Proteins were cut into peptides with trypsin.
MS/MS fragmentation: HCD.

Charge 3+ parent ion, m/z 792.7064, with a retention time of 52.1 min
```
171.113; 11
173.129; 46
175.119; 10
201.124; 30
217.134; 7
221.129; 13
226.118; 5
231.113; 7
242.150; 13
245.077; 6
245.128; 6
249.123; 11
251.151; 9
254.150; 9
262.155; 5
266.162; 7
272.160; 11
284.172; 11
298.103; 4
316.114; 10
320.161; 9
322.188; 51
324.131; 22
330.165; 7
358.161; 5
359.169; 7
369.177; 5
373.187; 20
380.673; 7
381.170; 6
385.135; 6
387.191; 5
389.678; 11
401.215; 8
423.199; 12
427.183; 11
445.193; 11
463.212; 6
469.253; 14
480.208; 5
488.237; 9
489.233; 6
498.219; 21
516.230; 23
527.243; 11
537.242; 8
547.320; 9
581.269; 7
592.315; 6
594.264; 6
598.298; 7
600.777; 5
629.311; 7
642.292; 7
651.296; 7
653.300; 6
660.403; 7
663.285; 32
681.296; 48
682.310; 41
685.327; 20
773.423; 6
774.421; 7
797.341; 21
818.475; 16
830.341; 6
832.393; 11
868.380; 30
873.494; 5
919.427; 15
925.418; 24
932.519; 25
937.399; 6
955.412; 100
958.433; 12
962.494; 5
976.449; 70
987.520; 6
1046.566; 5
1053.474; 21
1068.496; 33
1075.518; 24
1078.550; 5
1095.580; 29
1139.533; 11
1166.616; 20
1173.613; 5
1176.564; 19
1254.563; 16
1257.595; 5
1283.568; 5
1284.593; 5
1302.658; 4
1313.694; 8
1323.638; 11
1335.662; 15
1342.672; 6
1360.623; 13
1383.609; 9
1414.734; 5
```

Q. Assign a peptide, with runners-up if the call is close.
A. DAHVNGSPFQFTVGSFSEGGAHK
P(correct): 99%

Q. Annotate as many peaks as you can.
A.
976.449  y10
681.296  b7
663.285  b7-H2O
1075.518  y11
925.418  b9
324.131  b3
1053.474  b10
685.327  y7
373.187  int. PFQ
1176.564  y12
919.427  y9
469.253  y5
423.199  b4
958.433  y10-H2O
1323.638  y13
284.172  y2
832.393  y8
527.243  b10++
389.678  b8++
537.242  b5
598.298  y6
380.673  b8-H2O++
581.269  y6-NH3
266.162  y2-H2O
642.292  b12-H2O++
651.296  b12++
463.212  b9++
594.264  b6
653.300  a7
600.777  b11++

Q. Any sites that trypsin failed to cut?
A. No missed sites.

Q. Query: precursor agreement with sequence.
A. The error is +1.8 ppm relative to the theoretical m/z of 792.7050.